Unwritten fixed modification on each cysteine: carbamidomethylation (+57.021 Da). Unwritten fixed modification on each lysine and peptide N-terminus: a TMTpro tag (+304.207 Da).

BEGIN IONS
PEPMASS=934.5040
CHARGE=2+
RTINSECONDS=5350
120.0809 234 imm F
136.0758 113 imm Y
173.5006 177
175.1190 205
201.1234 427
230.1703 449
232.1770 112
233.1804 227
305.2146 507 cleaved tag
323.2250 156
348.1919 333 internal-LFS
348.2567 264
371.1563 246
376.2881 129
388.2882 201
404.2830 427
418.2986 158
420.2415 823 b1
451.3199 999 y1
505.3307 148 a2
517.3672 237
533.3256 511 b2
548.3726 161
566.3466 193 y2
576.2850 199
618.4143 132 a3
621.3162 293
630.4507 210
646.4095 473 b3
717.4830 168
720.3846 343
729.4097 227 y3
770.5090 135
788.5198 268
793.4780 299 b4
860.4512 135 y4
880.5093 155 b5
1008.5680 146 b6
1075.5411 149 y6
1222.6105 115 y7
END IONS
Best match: DLLFSQMYDK (prob. 90%)
Bond coverage: 9 of 9; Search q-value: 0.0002; Order taken from the database: none

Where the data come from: The sample derives from Rattus norvegicus. Recorded for this sample: material: whole brain. The digesting enzyme was trypsin. These are HCD spectra acquired on Orbitrap Fusion.